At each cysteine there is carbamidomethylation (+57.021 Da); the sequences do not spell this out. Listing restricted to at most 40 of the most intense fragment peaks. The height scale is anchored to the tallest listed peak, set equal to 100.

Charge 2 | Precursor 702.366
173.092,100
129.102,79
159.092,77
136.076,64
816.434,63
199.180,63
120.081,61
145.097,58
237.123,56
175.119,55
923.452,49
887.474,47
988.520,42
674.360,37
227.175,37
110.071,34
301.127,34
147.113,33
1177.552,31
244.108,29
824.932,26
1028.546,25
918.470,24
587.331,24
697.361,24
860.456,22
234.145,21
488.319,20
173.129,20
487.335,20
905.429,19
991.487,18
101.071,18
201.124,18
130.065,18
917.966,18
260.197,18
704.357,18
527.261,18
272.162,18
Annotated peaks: y1 at 147.11 | y2 at 234.15 | y9 at 991.49 | y11 at 1177.55 | b2 at 227.18 | y1-18 at 129.10 | a2 at 199.18 | immonium Q at 101.07
Plausible peptides:
* LLADAQQMLADSK [90%]
Modified residues: none
Formula: C59H102N16O21S
Theoretical neutral mass: 1402.7126 Da
Cleavages seen: 4 of 12
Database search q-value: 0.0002
Protein: protein kinase C (DPMN_157110, A0A9D4EHH7)
Position in protein: 156-168

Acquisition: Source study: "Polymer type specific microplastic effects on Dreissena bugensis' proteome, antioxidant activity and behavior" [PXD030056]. Sample from Dreissena rostriformis bugensis. Sample conditions: material: digestive gland. The proteins underwent trypsin digestion. The instrument in this experiment was Q Exactive HF-X.